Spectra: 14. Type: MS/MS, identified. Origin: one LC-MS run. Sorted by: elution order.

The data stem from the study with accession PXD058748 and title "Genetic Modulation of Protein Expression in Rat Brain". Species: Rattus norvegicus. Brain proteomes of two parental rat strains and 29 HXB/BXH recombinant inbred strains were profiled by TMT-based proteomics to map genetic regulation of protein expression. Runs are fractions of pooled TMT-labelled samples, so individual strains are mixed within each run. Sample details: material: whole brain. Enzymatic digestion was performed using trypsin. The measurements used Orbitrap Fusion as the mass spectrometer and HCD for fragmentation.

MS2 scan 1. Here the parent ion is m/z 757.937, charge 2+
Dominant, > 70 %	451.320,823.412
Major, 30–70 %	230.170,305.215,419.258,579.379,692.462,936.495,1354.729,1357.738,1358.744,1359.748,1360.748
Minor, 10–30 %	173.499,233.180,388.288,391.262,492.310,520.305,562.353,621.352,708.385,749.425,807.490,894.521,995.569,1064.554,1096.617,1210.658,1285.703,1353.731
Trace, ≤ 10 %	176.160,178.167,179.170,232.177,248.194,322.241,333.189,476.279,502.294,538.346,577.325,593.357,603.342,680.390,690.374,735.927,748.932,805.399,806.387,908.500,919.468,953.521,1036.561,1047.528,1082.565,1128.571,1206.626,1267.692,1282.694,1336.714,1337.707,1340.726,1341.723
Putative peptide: (+304.21)-NTTSDLQK(+304.21)
Estimated confidence: 99%
Calculated monoisotopic mass: 1513.8597 Da
Precursor neutral mass: 1513.859 Da
Ion assignments: {"whole tag": 305.215, "a1": 391.262, "b1": 419.258, "y1": 451.320, "a2": 492.310, "b2-18": 502.294, "b2": 520.305, "y2-17": 562.353, "y2": 579.379, "a3": 593.357, "b3-18": 603.342, "b3": 621.352, "a4": 680.390, "b4-18": 690.374, "y3": 692.462, "b4": 708.385, "precursor-18^2": 748.932, "precursor-17^2": 749.425, "b5-18": 805.399, "b5-17": 806.387, "y4": 807.490, "b5": 823.412, "y5": 894.521, "a6": 908.500, "b6-17": 919.468, "b6": 936.495, "y6": 995.569, "a7": 1036.561, "b7-17": 1047.528, "b7": 1064.554, "y7": 1096.617}

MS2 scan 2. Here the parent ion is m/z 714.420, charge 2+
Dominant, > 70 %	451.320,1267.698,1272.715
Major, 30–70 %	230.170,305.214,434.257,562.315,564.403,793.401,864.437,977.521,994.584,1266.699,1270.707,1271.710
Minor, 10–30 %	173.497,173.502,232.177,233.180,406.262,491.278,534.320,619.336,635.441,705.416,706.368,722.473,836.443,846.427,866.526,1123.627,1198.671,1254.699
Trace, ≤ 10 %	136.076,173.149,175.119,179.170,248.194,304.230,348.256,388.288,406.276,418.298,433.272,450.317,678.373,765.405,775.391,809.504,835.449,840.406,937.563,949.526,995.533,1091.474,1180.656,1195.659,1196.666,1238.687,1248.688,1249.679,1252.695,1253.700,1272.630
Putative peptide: (+304.21)-EGAGSSALK(+304.21)
Estimated confidence: 99%
Calculated monoisotopic mass: 1426.8277 Da
Precursor neutral mass: 1426.825 Da
Ion assignments: {"whole tag": 305.214, "a1": 406.262, "b1": 434.257, "y1": 451.320, "b2": 491.278, "a3": 534.320, "b3": 562.315, "y2": 564.403, "b4": 619.336, "y3": 635.441, "a5": 678.373, "precursor-18^2": 705.416, "b5": 706.368, "y4": 722.473, "a6": 765.405, "b6-18": 775.391, "b6": 793.401, "y5": 809.504, "a7": 836.443, "b7-18": 846.427, "b7": 864.437, "y6": 866.526, "y7": 937.563, "a8": 949.526, "b8": 977.521, "y8": 994.584}

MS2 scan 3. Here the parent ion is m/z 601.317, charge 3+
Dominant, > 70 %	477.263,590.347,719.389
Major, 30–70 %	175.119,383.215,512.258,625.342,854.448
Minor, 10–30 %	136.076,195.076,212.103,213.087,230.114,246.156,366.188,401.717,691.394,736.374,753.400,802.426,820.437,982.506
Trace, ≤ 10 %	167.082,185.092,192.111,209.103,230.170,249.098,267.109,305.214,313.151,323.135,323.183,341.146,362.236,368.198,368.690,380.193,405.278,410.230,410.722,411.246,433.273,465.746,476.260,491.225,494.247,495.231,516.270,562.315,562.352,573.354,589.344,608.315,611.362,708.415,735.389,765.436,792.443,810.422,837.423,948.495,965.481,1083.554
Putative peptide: (+304.21)-GDLETQTQLEHAR
Estimated confidence: 99%
Calculated monoisotopic mass: 1800.9291 Da
Precursor neutral mass: 1800.929 Da
Ion assignments: {"y1": 175.119, "y3^2": 192.111, "HA internal": 209.103, "TQ-18 internal": 212.103, "TQ internal": 230.114, "y2": 246.156, "EH-18 internal": 249.098, "EH internal": 267.109, "whole tag": 305.214, "b1": 362.236, "y3-17": 366.188, "y6-18^2": 368.198, "y6-17^2": 368.690, "LEH internal": 380.193, "y3": 383.215, "b2": 477.263, "y4-18": 494.247, "y4-17": 495.231, "y4": 512.258, "a3": 562.352, "b3": 590.347, "y5-17": 608.315, "y5": 625.342, "a4": 691.394, "b4": 719.389, "y6-18": 735.389, "y6-17": 736.374, "y6": 753.400, "a5": 792.443, "b5-18": 802.426, "b5": 820.437, "y7-17": 837.423, "y7": 854.448, "b6": 948.495, "y8-17": 965.481, "y8": 982.506, "y9": 1083.554}

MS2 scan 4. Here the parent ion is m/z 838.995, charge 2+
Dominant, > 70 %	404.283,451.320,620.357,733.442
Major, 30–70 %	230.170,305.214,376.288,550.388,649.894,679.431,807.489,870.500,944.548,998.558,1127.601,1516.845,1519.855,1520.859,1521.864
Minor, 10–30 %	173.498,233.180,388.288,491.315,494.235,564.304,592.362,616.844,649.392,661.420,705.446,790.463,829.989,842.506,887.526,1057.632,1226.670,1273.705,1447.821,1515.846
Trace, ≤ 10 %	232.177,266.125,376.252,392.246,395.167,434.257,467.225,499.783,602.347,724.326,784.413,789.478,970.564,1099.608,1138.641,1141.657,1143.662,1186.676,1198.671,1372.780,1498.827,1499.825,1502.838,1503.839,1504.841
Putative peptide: (+304.21)-VSELHQEVK(+304.21)
Estimated confidence: 99%
Calculated monoisotopic mass: 1675.9754 Da
Precursor neutral mass: 1675.975 Da
Ion assignments: {"HQ internal": 266.125, "whole tag": 305.214, "a1": 376.288, "HQE internal": 395.167, "b1": 404.283, "y1": 451.320, "SELH internal": 467.225, "b2": 491.315, "HQEV internal": 494.235, "b6^2": 499.783, "y2": 550.388, "b7^2": 564.304, "a3": 592.362, "b3-18": 602.347, "b3": 620.357, "y3-18": 661.420, "y3": 679.431, "a4": 705.446, "b4": 733.442, "y4-18": 789.478, "y4-17": 790.463, "y4": 807.489, "precursor-18^2": 829.989, "a5": 842.506, "b5": 870.500, "y5": 944.548, "a6": 970.564, "b6": 998.558, "y6": 1057.632, "a7": 1099.608, "b7": 1127.601, "y7": 1186.676, "a8": 1198.671, "b8": 1226.670, "y8": 1273.705}

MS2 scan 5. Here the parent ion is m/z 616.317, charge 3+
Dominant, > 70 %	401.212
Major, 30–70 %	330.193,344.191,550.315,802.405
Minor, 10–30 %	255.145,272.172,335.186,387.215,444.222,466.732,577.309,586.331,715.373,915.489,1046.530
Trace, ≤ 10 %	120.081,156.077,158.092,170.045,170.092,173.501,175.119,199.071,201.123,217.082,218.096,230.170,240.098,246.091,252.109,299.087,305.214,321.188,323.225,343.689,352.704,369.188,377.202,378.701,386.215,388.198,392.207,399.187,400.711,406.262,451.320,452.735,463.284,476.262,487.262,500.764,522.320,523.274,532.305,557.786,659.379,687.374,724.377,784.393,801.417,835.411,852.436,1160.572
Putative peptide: (+304.21)-TGSHNMLSEVTNPR
Estimated confidence: 99%
Calculated monoisotopic mass: 1845.9328 Da
Precursor neutral mass: 1845.929 Da
Ion assignments: {"y1-17": 158.092, "y1": 175.119, "SE-18 internal": 199.071, "LS internal": 201.123, "SE internal": 217.082, "NM-28 internal": 218.096, "NM internal": 246.091, "HN internal": 252.109, "y2-17": 255.145, "y2": 272.172, "whole tag": 305.214, "b4-18^2": 335.186, "b4^2": 344.191, "y3-17": 369.188, "y3": 386.215, "b5-18^2": 392.207, "b5^2": 401.212, "b1": 406.262, "b2": 463.284, "b6^2": 466.732, "y4": 487.262, "a3": 522.320, "b7^2": 523.274, "b3-18": 532.305, "b3": 550.315, "b8-18^2": 557.786, "y5": 586.331, "a4": 659.379, "b4": 687.374, "y6": 715.373, "b5-17": 784.393, "b5": 801.417, "y7": 802.405, "y8": 915.489, "y9": 1046.530, "y10": 1160.572}

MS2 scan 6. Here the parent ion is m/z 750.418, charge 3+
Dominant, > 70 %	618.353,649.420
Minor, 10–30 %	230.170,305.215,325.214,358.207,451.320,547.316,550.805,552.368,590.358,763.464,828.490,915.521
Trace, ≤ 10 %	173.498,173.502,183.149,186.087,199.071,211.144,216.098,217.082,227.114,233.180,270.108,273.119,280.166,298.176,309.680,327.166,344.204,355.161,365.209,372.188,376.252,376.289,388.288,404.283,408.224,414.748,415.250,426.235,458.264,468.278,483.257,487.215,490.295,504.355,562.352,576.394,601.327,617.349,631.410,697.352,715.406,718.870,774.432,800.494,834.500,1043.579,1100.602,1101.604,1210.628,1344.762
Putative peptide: (+304.21)-ANGAPISQGVDTANPTK(+304.21)
Estimated confidence: 99%
Calculated monoisotopic mass: 2248.2309 Da
Precursor neutral mass: 2248.232 Da
Ion assignments: {"PI-28 internal": 183.149, "QG internal": 186.087, "DT-18 internal": 199.071, "PI internal": 211.144, "SQ internal": 216.098, "DT internal": 217.082, "SQG internal": 273.119, "PIS-18 internal": 280.166, "PIS internal": 298.176, "whole tag": 305.215, "y3^2": 325.214, "SQGV internal": 372.188, "b1": 376.252, "PISQ internal": 426.235, "y1": 451.320, "y6^2": 468.278, "PISQG internal": 483.257, "b2": 490.295, "b3": 547.316, "y2": 552.368, "a4": 590.358, "b4-17": 601.327, "b4": 618.353, "y3-18": 631.410, "y3": 649.420, "b5": 715.406, "y4": 763.464, "a6": 800.494, "b6": 828.490, "y5": 834.500, "b7": 915.521, "b8": 1043.579, "b9": 1100.602, "b9 13C": 1101.604}

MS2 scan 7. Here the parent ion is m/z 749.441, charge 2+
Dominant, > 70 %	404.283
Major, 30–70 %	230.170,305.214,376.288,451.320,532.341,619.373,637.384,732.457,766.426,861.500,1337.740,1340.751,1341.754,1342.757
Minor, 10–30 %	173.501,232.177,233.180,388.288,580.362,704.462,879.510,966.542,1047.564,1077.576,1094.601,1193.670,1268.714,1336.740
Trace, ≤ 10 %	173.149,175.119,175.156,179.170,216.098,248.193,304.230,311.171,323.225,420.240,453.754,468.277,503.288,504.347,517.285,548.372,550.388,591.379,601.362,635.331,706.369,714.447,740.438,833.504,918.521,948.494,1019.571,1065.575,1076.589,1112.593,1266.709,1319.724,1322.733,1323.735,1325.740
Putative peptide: (+304.21)-VQSLEGEK(+304.21)
Estimated confidence: 99%
Calculated monoisotopic mass: 1496.8696 Da
Precursor neutral mass: 1496.867 Da
Ion assignments: {"QS internal": 216.098, "whole tag": 305.214, "a1": 376.288, "b1": 404.283, "y1": 451.320, "a2": 504.347, "b2": 532.341, "y2": 580.362, "a3": 591.379, "b3-18": 601.362, "b3": 619.373, "y3": 637.384, "a4": 704.462, "b4-18": 714.447, "b4": 732.457, "precursor-18^2": 740.438, "y4": 766.426, "a5": 833.504, "b5": 861.500, "y5": 879.510, "b6": 918.521, "y6": 966.542, "a7": 1019.571, "b7": 1047.564, "y7-18": 1076.589, "y7-17": 1077.576, "y7": 1094.601}

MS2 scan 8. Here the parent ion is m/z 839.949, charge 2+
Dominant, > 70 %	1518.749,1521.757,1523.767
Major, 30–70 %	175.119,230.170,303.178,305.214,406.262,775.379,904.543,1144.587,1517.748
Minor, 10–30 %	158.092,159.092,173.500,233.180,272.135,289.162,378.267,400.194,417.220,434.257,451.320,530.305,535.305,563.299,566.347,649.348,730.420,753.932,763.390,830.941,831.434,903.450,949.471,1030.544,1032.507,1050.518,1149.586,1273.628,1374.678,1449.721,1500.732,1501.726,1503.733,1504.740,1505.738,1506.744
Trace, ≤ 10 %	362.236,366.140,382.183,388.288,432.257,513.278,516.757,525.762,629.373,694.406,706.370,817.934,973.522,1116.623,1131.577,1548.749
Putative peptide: (+304.21)-TENGGWTVIQNR
Estimated confidence: 90%
Calculated monoisotopic mass: 1677.8759 Da
Precursor neutral mass: 1677.883 Da
Ion assignments: {"y1-17": 158.092, "imm(W)": 159.092, "y1": 175.119, "y2-17": 272.135, "y2": 289.162, "whole tag": 305.214, "a1": 378.267, "y3-17": 400.194, "b1": 406.262, "y3": 417.220, "y4-17": 513.278, "y4": 530.305, "b2": 535.305, "y5": 629.373, "b3": 649.348, "b4": 706.370, "y6": 730.420, "b5": 763.390, "precursor-18^2": 830.941, "precursor-17^2": 831.434, "b6": 949.471, "y8": 973.522, "y9": 1030.544, "b7-18": 1032.507, "b7": 1050.518, "b8-18": 1131.577, "y10": 1144.587, "b8": 1149.586, "y11": 1273.628}

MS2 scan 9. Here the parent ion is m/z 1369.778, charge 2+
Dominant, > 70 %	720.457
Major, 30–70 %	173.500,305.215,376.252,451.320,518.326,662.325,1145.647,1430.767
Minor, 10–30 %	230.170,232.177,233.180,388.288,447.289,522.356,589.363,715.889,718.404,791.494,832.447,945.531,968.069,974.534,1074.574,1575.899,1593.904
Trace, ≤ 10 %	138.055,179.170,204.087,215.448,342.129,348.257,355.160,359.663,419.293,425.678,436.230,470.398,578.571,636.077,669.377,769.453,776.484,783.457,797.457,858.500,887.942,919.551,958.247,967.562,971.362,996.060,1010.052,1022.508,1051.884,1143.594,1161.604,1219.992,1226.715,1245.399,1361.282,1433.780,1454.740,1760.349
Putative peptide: (+304.21)-AAAAENLESK(+304.21)PEQAPTAK(+304.21)
Estimated confidence: 99%
Calculated monoisotopic mass: 2737.5432 Da
Precursor neutral mass: 2737.541 Da
Ion assignments: {"whole tag": 305.215, "a1": 348.257, "PEQ internal": 355.160, "b1": 376.252, "a2": 419.293, "b2": 447.289, "y1": 451.320, "b3": 518.326, "y2": 522.356, "b4": 589.363, "b5": 718.404, "y4": 720.457, "y5": 791.494, "b10^2": 797.457, "b6": 832.447, "y6": 919.551, "b7": 945.531, "b13^2": 974.534, "b14^2": 1010.052, "b8": 1074.574, "b9-18": 1143.594, "y8": 1145.647, "b9": 1161.604, "b10-18": 1575.899, "b10": 1593.904}

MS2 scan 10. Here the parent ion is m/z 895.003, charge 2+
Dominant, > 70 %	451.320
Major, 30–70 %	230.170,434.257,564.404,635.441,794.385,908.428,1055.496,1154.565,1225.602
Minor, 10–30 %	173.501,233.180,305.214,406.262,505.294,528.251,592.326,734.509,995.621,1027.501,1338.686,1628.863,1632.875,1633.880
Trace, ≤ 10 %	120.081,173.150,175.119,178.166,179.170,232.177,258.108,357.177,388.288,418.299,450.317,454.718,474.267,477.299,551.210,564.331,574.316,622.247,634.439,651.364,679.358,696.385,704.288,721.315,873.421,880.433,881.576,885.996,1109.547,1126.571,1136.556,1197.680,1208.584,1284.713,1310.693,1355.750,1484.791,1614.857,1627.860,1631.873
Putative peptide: (+304.21)-EASSDNFVAIK(+304.21)
Estimated confidence: 99%
Calculated monoisotopic mass: 1787.9915 Da
Precursor neutral mass: 1787.991 Da
Ion assignments: {"imm(F)": 120.081, "whole tag": 305.214, "a1": 406.262, "b1": 434.257, "y1": 451.320, "a2": 477.299, "b2": 505.294, "a3": 564.331, "y2": 564.404, "b3-18": 574.316, "b3": 592.326, "y3": 635.441, "a4": 651.364, "b4": 679.358, "y4": 734.509, "b5": 794.385, "a6": 880.433, "y5": 881.576, "precursor-18^2": 885.996, "b6": 908.428, "y6": 995.621, "a7": 1027.501, "b7": 1055.496, "a8": 1126.571, "b8-18": 1136.556, "b8": 1154.565, "y8": 1197.680, "b9-17": 1208.584, "b9": 1225.602, "y9": 1284.713, "a10": 1310.693, "b10": 1338.686, "y10": 1355.750}

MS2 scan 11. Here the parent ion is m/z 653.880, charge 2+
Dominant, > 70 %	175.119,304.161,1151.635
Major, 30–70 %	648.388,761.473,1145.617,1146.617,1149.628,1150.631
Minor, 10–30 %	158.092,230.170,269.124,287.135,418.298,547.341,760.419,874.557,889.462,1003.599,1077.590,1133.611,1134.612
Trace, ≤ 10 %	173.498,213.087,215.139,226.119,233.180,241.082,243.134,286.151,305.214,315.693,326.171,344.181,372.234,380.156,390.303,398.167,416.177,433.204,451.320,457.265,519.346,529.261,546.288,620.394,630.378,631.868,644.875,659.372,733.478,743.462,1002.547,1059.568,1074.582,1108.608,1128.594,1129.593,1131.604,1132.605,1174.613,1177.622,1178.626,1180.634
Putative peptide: (+304.21)-LETLLEER
Estimated confidence: 99%
Calculated monoisotopic mass: 1305.7465 Da
Precursor neutral mass: 1305.745 Da
Ion assignments: {"y1-17": 158.092, "y1": 175.119, "TL internal": 215.139, "LE internal": 243.134, "y2-18": 286.151, "y2-17": 287.135, "y2": 304.161, "whole tag": 305.214, "ETL-18 internal": 326.171, "ETL internal": 344.181, "a1": 390.303, "y3-17": 416.177, "b1": 418.298, "y3": 433.204, "ETLL internal": 457.265, "a2": 519.346, "y4-17": 529.261, "y4": 546.288, "b2": 547.341, "a3": 620.394, "b3-18": 630.378, "precursor-18^2": 644.875, "b3": 648.388, "y5": 659.372, "a4": 733.478, "b4-18": 743.462, "y6": 760.419, "b4": 761.473, "b5": 874.557, "y7": 889.462, "b6": 1003.599}

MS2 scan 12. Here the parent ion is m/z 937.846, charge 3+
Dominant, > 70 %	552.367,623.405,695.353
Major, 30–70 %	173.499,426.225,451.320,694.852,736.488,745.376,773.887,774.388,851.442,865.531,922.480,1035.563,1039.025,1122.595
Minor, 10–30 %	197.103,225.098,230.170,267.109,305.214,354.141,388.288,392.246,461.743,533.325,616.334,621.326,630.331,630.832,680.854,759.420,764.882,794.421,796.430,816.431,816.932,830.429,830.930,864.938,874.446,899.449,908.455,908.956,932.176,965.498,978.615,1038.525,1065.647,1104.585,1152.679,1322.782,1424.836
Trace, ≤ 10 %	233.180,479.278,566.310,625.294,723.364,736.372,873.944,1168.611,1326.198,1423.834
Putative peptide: (+304.21)-SSSEVGALSHETGLSSLEIATK(+304.21)
Estimated confidence: 99%
Calculated monoisotopic mass: 2810.5159 Da
Precursor neutral mass: 2810.516 Da
Ion assignments: {"SH-28 internal": 197.103, "SH internal": 225.098, "HE internal": 267.109, "whole tag": 305.214, "SHE internal": 354.141, "b1": 392.246, "y1": 451.320, "b2": 479.278, "y7^2": 533.325, "y2": 552.367, "b3": 566.310, "b10-18^2": 621.326, "y3": 623.405, "b10^2": 630.331, "b10^2 13C": 630.832, "b11^2": 694.852, "b4": 695.353, "b12-18^2": 736.372, "y4": 736.488, "b12^2": 745.376, "b13-18^2": 764.882, "b13^2": 773.887, "b13^2 13C": 774.388, "b5": 794.421, "b14^2": 830.429, "b14^2 13C": 830.930, "b6": 851.442, "b15-18^2": 864.938, "y5": 865.531, "b15^2": 873.944, "b15^2 13C": 874.446, "b16-18^2": 908.455, "b16-18^2 13C": 908.956, "b7": 922.480, "precursor-17^3": 932.176, "y6": 978.615, "b8": 1035.563, "b18^2": 1038.525, "b18^2 13C": 1039.025, "y7": 1065.647, "b9-18": 1104.585, "b9": 1122.595, "y8": 1152.679, "y10": 1322.782, "y11": 1423.834, "y11 13C": 1424.836}

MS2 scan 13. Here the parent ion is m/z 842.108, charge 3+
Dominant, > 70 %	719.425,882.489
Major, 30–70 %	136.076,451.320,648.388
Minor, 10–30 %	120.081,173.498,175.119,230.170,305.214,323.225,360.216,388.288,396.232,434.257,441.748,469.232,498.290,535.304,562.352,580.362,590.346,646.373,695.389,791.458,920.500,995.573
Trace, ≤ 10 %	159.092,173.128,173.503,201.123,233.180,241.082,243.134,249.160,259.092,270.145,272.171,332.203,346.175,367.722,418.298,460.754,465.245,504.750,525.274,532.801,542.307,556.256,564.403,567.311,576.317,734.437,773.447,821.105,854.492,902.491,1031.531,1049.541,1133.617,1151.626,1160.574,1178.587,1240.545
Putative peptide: (+304.21)-ETLAYLSSLEEEGAM(+15.99)EK(+304.21)
Estimated confidence: 98%
Calculated monoisotopic mass: 2523.2911 Da
Precursor neutral mass: 2523.302 Da
Ion assignments: {"imm(Y)": 136.076, "LS-28 internal": 173.128, "LS internal": 201.123, "EE-18 internal": 241.082, "LE internal": 243.134, "EE internal": 259.092, "whole tag": 305.214, "b1": 434.257, "y1": 451.320, "b2": 535.304, "y2-18": 562.352, "y2": 580.362, "b3": 648.388, "b4": 719.425, "y4-64": 734.437, "y5-64": 791.458, "a5": 854.492, "b5": 882.489, "y6-64": 920.500, "b6": 995.573, "y7-64": 1049.541, "b8-18": 1151.626, "y8-64": 1178.587}

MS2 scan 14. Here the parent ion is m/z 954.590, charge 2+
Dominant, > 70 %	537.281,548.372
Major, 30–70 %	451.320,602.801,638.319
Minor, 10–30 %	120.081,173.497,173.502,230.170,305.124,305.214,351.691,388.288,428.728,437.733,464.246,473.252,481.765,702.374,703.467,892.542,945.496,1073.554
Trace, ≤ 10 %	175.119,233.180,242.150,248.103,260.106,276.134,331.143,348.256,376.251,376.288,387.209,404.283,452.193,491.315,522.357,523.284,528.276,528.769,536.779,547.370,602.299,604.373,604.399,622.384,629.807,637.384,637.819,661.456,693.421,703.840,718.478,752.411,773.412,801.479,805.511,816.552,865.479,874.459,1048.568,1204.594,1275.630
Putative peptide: (+304.21)-VSLVLSALQAGNK(+304.21)
Estimated confidence: 90%
Calculated monoisotopic mass: 1907.1701 Da
Precursor neutral mass: 1907.165 Da
Ion assignments: {"whole tag": 305.214, "a1": 376.288, "b1": 404.283, "y1": 451.320, "b2": 491.315, "y3-18": 604.373, "b3": 604.399, "y3": 622.384, "y4": 693.421, "b4": 703.467, "b5": 816.552}